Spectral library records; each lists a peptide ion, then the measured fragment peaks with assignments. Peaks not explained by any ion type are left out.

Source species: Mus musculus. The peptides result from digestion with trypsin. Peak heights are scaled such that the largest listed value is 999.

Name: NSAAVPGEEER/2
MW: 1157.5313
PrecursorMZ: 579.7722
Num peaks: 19
84.04 82 immonium E-H2O
102.06 82 immonium E
158.09 75 y1-NH3
174.09 125 a2
175.12 396 y1
202.08 334 b2
212.10 76 int SAA-H2O
230.11 121 int SAA
255.11 73 b3-H2O
273.12 373 b3
304.16 68 y2
326.15 74 b4-H2O
327.13 88 b4-NH3
344.16 457 b4
358.66 96 y6++
716.32 999 y6
815.38 181 y7
886.42 275 y8
957.45 115 y9
Estimated probability: 99%

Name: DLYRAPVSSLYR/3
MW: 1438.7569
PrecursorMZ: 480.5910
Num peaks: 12
136.08 267 immonium Y
158.09 109 y1-NH3
175.12 516 y1
201.12 999 a2
202.12 100 a2 M+1
321.15 124 y2-NH3
338.18 166 y2
358.69 93 b6++
451.27 117 y3
538.29 160 y4
606.33 516 y10++
625.33 642 y5
Estimated probability: 99%

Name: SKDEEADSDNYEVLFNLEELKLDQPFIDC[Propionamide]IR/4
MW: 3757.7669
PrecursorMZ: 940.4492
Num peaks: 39
462.25 211 y3
467.74 430 y7++
577.28 314 y4
627.73 195 b11++
683.75 192 b12-NH3++
690.35 253 y5
692.26 273 b12++
709.87 121 y11++
733.28 130 b13-NH3++
741.79 291 b13++
766.41 139 y12++
775.31 177 b7
798.34 114 b14++
830.94 234 y13++
837.42 181 y6
886.44 125 y14-H2O++
895.46 487 y14++
920.38 166 b16-NH3++
934.48 999 y7
952.01 270 y15++
977.37 115 b9
1000.51 131 y16-NH3++
1009.02 731 y16++
1062.54 311 y8
1074.04 230 y17-NH3++
1082.56 962 y17++
1091.40 158 b10
1130.58 143 y18-NH3++
1139.11 491 y18++
1177.56 250 y9
1188.62 260 y19++
1253.14 136 y20++
1254.46 109 b11
1290.66 267 y10
1291.63 141 b22++
1383.52 385 b12
1418.72 109 y11
1482.58 322 b13
1595.66 118 b14
Estimated probability: 99%

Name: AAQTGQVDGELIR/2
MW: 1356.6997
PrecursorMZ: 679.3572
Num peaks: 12
101.07 999 immonium Q
115.09 343 a2
143.08 430 b2
175.12 527 y1
271.14 267 b3
287.14 181 int QTG
587.35 570 y5
599.32 217 y11-H2O++
702.37 522 y6
801.44 557 y7
986.52 647 y9
1087.56 601 y10
Estimated probability: 99%

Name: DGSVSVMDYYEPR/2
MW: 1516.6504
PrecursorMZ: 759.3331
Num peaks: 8
136.08 356 immonium Y
175.12 378 y1
242.08 619 b3-H2O
260.09 625 b3
272.17 999 y2
727.34 461 y5
973.40 900 y7
1159.49 794 y9
Estimated probability: 99%